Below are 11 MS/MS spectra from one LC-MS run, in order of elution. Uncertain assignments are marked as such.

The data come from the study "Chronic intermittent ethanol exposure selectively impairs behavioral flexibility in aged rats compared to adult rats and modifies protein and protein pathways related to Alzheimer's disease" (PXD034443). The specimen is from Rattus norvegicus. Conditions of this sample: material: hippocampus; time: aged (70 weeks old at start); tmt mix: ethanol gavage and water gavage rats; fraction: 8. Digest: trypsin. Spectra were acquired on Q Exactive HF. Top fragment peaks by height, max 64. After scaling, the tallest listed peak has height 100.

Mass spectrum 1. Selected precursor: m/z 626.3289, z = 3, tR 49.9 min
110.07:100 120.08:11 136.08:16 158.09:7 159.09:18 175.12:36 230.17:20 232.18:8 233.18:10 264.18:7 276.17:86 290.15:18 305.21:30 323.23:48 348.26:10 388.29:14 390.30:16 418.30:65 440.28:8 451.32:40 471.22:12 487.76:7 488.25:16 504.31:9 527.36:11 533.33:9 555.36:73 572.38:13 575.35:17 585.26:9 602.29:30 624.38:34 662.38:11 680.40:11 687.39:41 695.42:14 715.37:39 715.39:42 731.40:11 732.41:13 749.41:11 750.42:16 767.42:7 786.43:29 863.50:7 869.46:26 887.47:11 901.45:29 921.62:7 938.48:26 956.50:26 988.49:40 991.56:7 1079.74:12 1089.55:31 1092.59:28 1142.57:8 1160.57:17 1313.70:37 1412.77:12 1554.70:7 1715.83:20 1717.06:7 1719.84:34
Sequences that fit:
  (tmtpro)-IHC(cam)ATSWINPDTR picked at isotope +2 - 90%
Assignments: y1 = 175.12, y2 = 276.17, y4 = 488.25, y5 = 602.29, y6 = 715.37, y7 = 901.45, y8 = 988.49, b1 = 418.30, b2 = 555.36, b3 = 715.39, b4 = 786.43, b5 = 887.47, b6++ = 487.76, y1-NH3 = 158.09, y4-NH3 = 471.22, y5-NH3 = 585.26, b5-H2O = 869.46, b6-H2O = 956.50, b7-H2O = 1142.57, a1 = 390.30, a2 = 527.36, a3 = 687.39, imm(H) = 110.07, imm(W) = 159.09, cleaved tag = 305.21

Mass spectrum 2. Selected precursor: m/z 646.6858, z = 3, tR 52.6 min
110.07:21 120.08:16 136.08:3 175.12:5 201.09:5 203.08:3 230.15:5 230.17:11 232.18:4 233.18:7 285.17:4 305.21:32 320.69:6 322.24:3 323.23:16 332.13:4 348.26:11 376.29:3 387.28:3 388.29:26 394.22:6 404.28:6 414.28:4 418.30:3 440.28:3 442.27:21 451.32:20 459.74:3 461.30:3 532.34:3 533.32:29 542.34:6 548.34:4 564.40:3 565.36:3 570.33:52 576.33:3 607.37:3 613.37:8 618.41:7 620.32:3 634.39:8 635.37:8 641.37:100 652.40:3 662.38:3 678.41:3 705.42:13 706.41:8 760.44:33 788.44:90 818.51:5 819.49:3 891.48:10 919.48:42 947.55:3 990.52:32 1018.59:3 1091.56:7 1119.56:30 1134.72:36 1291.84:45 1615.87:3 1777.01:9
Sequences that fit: unknown

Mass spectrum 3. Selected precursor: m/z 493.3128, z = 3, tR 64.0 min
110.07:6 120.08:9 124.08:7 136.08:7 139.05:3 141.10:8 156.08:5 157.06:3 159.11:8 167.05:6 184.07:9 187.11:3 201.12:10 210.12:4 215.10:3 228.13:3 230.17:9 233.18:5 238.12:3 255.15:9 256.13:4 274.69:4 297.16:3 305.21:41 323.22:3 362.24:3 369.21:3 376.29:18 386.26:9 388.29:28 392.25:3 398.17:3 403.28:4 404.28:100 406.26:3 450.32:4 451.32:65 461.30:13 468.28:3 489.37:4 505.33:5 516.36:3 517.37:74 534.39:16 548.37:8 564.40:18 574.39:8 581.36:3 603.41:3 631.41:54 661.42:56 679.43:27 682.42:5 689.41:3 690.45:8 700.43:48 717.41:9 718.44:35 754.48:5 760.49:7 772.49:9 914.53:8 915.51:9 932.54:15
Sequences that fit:
  (tmtpro)-VINSVD(-h2o)IK(tmtpro) - 70%
  (tmtpro)-VINS(-h2o)VDIK(tmtpro) - 15%
  something else - 15%
Assignments (first sequence): y1 = 451.32, y2 = 564.40, y3 = 661.42, y4 = 760.49, b1 = 404.28, b2 = 517.37, b3 = 631.41, b4 = 718.44, b6 = 914.53, b4-H2O = 700.43, a1 = 376.29, a2 = 489.37, a3 = 603.41, a4 = 690.45, internal-SV-CO = 159.11, internal-SV = 187.11, internal-IN = 228.13, internal-NSVD(-h2o) = 398.17, cleaved tag = 305.21

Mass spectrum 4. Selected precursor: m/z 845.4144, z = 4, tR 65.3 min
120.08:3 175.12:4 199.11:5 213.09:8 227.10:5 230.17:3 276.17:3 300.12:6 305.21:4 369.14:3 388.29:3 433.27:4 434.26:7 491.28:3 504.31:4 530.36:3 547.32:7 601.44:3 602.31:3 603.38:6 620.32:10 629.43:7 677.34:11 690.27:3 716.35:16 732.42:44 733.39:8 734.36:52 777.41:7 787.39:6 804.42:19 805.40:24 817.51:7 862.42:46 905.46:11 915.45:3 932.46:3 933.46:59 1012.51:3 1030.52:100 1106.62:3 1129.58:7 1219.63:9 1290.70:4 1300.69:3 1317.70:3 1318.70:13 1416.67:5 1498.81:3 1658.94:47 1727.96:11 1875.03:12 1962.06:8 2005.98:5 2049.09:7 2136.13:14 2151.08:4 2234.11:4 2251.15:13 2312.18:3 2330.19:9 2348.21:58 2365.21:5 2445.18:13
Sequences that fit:
  (tmtpro)-EGEGGAGAPDSSSFS(ph)PK(tmtpro)VPEAGESLATR - 95%
Assignments: y1 = 175.12, y2 = 276.17, y5 = 547.32, y7 = 733.39, y8 = 804.42, y11 = 1129.58, y13 = 1658.94, y18 = 2234.11, b1 = 434.26, b2 = 491.28, b3 = 620.32, b4 = 677.34, b5 = 734.36, b6 = 805.40, b7 = 862.42, b8 = 933.46, b9 = 1030.52, b23++ = 1416.67, y14-H3PO4 = 1727.96, y15-H3PO4 = 1875.03, y16-H3PO4 = 1962.06, y17-H3PO4 = 2049.09, y18-H3PO4 = 2136.13, b3-H2O = 602.31, b6-H2O = 787.39, b8-H2O = 915.45, b9-H2O = 1012.51, b18-H3PO4 = 2251.15, b19-H3PO4 = 2348.21, a8 = 905.46, internal-PE-CO = 199.11, internal-PD = 213.09, internal-PE = 227.10, internal-PDS = 300.12, internal-PK(tmtpro) = 530.36, internal-PK(tmtpro)V = 629.43, imm(F) = 120.08, cleaved tag = 305.21

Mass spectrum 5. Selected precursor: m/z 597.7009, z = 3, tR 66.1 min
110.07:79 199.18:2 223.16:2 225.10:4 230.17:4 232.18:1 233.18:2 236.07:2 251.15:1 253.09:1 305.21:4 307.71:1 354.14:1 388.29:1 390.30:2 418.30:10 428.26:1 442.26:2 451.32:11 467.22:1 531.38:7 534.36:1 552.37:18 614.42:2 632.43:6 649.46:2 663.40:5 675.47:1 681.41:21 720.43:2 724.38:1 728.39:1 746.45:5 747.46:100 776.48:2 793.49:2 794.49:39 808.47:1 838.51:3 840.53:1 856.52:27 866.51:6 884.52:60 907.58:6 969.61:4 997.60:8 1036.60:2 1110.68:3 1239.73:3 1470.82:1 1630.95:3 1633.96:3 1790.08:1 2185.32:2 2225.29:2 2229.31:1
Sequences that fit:
  (tmtpro)-ILTDHILETK(tmtpro) - 99%
Assignments: y1 = 451.32, y2 = 552.37, y3 = 681.41, y4 = 794.49, y5 = 907.58, b1 = 418.30, b2 = 531.38, b3 = 632.43, b4 = 747.46, b5 = 884.52, b6 = 997.60, b7 = 1110.68, b8 = 1239.73, y2-H2O = 534.36, y3-H2O = 663.40, y4-H2O = 776.48, b3-H2O = 614.42, b5-H2O = 866.51, a1 = 390.30, a5 = 856.52, a6 = 969.61, internal-HI-CO = 223.16, internal-DH-CO = 225.10, internal-HI = 251.15, internal-DH = 253.09, internal-TDH = 354.14, internal-LTDH = 467.22, imm(H) = 110.07, cleaved tag = 305.21

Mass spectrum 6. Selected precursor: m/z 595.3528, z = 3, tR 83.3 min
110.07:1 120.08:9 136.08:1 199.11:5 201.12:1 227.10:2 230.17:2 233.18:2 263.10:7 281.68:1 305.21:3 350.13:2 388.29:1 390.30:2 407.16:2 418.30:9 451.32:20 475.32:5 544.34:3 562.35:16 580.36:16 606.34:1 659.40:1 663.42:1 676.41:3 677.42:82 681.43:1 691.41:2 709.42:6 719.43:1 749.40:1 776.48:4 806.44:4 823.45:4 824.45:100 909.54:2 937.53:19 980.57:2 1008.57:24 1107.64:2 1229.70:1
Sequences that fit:
  (tmtpro)-IGSFDLAVPEK(tmtpro) - 99%
Assignments: y1 = 451.32, y2 = 580.36, y3 = 677.42, y4 = 776.48, b1 = 418.30, b2 = 475.32, b3 = 562.35, b4 = 709.42, b5 = 824.45, b6 = 937.53, b7 = 1008.57, b8 = 1107.64, y2-H2O++ = 281.68, y3-H2O = 659.40, b3-H2O = 544.34, b4-H2O = 691.41, b5-H2O = 806.44, a1 = 390.30, a4 = 681.43, a6 = 909.54, a7 = 980.57, internal-PE-CO = 199.11, internal-PE = 227.10, internal-FD = 263.10, internal-SFD = 350.13, internal-GSFD = 407.16, imm(F) = 120.08, cleaved tag = 305.21

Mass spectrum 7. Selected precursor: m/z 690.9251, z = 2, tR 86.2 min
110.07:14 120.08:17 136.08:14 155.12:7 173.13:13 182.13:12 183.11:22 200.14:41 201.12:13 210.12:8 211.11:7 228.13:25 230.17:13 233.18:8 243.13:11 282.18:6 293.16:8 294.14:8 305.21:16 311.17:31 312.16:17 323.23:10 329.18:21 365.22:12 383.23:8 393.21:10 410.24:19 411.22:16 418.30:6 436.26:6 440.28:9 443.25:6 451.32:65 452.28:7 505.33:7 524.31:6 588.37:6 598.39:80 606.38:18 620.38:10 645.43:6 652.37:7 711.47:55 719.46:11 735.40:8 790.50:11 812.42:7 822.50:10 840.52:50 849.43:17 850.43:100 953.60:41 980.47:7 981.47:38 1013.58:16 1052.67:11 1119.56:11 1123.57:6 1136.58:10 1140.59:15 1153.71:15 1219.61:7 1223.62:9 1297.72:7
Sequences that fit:
  QVTVLELFK(tmtpro) - 99%
Assignments: y1 = 451.32, y2 = 598.39, y3 = 711.47, y4 = 840.52, y5 = 953.60, y6 = 1052.67, y7 = 1153.71, b2 = 228.13, b3 = 329.18, y4-H2O = 822.50, b2-H2O = 210.12, b2-NH3 = 211.11, b3-H2O = 311.17, b3-NH3 = 312.16, b4-H2O = 410.24, b4-NH3 = 411.22, b5-NH3 = 524.31, b6-H2O = 652.37, a2 = 200.14, internal-VT-CO = 173.13, internal-VT-H2O = 183.11, internal-VT = 201.12, internal-LE = 243.13, internal-TVLE = 443.25, imm(F) = 120.08, cleaved tag = 305.21

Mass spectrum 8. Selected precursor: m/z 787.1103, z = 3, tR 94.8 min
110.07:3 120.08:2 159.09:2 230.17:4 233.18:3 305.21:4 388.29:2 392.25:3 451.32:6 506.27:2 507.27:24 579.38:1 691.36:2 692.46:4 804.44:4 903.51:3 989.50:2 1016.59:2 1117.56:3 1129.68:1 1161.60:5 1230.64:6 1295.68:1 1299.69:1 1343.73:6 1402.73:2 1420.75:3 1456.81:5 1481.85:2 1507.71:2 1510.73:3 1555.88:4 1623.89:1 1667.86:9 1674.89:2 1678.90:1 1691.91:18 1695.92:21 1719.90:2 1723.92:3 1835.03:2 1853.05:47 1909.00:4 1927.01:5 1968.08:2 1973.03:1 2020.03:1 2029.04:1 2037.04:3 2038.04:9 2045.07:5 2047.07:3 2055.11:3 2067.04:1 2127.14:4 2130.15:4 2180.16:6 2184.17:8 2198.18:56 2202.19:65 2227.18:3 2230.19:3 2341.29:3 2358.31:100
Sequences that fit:
  (tmtpro)-SDPSIVLLLQC(cam)DIQK(tmtpro) with a sodium ion in place of a proton (+21.982 Da); the site is not settled - 90%
Assignments: y1 = 451.32, y2 = 579.38, y3 = 692.46, y5 = 989.50, y6 = 1117.56, y7 = 1230.64, y8 = 1343.73, y9 = 1456.81, y10 = 1555.88, y13 = 1853.05, y14 = 1968.08, b1 = 392.25, b2 = 507.27, b4 = 691.36, b5 = 804.44, b6 = 903.51, b7 = 1016.59, b8 = 1129.68, b12 = 1667.86, b14 = 1909.00, y13-H2O = 1835.03, cleaved tag = 305.21

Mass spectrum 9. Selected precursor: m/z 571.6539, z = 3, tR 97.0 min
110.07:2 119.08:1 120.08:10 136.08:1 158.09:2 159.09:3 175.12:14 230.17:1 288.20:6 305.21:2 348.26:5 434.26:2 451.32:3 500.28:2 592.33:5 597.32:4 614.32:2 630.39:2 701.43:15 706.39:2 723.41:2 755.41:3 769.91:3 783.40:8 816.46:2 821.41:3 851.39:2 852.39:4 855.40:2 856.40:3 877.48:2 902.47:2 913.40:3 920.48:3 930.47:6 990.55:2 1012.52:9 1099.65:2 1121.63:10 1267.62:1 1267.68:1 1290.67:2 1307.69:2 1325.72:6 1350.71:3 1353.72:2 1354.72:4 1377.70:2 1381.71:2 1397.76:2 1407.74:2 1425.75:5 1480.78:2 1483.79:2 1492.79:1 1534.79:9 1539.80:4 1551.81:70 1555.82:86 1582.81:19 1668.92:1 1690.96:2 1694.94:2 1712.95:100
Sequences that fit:
  (tmtpro)-TGEAIVDAALSALR with a sodium ion in place of a proton (+21.982 Da) (unlocalised) - 40%
  something else - 60%
Assignments: y1 = 175.12, y2 = 288.20, y6 = 630.39, y7 = 701.43, y8 = 816.46, y11 = 1099.65, y13 = 1307.69, b7 = 1012.52, b10 = 1267.68, b11 = 1354.72, b12 = 1425.75, y1-NH3 = 158.09, y13-NH3 = 1290.67, b12-H2O = 1407.74, a12 = 1397.76, p = 1712.95, cleaved tag = 305.21

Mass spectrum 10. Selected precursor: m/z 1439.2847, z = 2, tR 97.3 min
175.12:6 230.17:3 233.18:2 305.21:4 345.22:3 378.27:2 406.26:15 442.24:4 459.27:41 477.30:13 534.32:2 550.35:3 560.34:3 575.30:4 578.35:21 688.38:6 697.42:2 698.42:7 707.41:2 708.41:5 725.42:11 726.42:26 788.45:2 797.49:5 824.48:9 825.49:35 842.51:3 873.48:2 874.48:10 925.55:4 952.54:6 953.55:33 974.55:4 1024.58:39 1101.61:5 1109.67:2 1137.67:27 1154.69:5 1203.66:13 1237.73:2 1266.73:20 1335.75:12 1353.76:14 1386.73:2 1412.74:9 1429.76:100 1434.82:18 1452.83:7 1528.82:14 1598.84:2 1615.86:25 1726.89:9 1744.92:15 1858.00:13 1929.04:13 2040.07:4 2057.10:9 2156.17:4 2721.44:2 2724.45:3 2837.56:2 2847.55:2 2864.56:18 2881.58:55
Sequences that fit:
  (tmtpro)-TATFVQALQSVPETQVSVLDNGLR - 90%
Assignments: y1 = 175.12, y3 = 345.22, y4 = 459.27, y8 = 873.48, b1 = 406.26, b2 = 477.30, b3 = 578.35, b4 = 725.42, b5 = 824.48, b6 = 952.54, y4-NH3 = 442.24, b3-H2O = 560.34, b4-H2O = 707.41, a1 = 378.27, a3 = 550.35, a4 = 697.42, cleaved tag = 305.21

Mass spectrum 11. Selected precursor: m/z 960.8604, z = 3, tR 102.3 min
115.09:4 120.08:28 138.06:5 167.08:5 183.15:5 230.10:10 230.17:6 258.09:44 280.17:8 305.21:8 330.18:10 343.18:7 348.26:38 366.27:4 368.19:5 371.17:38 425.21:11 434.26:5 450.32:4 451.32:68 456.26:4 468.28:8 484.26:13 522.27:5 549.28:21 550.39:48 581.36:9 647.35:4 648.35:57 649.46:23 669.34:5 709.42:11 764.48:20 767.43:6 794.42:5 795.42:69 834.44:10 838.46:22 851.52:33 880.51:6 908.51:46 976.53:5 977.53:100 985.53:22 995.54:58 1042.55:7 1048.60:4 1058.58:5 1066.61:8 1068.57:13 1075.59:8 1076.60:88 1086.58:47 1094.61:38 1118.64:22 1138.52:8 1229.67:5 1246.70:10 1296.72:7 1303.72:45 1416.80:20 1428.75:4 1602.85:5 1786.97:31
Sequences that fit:
  (tmtpro)-EDVFLSVPC(cam)ILGQN(-nh3)GISDVVK(tmtpro) - 65%
  (tmtpro)-EDVFLSVPC(cam)ILGQ(-nh3)NGISDVVK(tmtpro) - 10%
  something else - 25%
Assignments (first sequence): y1 = 451.32, y2 = 550.39, y3 = 649.46, y4 = 764.48, y5 = 851.52, y8 = 1118.64, y9 = 1246.70, y10 = 1303.72, y11 = 1416.80, y14 = 1786.97, b1 = 434.26, b2 = 549.28, b3 = 648.35, b4 = 795.42, b5 = 908.51, b6 = 995.54, b7 = 1094.61, y9-NH3 = 1229.67, b6-H2O = 977.53, b7-H2O = 1076.60, a4 = 767.43, a5 = 880.51, a7 = 1066.61, internal-PC(cam)-CO = 230.10, internal-PC(cam) = 258.09, internal-PC(cam)I = 371.17, internal-PC(cam)IL = 484.26, internal-PC(cam)ILGQ = 669.34, imm(F) = 120.08, cleaved tag = 305.21